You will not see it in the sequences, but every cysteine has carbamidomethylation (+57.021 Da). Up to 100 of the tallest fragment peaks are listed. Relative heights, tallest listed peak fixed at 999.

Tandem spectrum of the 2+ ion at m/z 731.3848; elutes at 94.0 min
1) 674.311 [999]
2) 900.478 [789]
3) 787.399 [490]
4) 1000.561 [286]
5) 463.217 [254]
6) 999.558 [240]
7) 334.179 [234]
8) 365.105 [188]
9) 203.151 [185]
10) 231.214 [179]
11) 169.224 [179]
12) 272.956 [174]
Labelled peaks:
m/z 674.311: y6
m/z 787.399: y7
m/z 900.478: y8
m/z 999.558: y9
m/z 334.179: b3
m/z 463.217: b4
m/z 1000.561: y9+i
Sequence: YGLEVIIPEASDR
Confidence in the match: fairly confident
Elemental formula: C65H104N16O22; Theoretical neutral mass: 1460.7511 Da; Error: +2.7 ppm; Explained intensity: 78%; Organism: Hypsibius exemplaris

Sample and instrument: Species in the dataset: Ramazzottius varieornatus and Hypsibius exemplaris. The sample: material: storage cells; treatment: starved 48 h. The proteins underwent trypsin digestion. Instrument and fragmentation method: Orbitrap Exploris 480, HCD.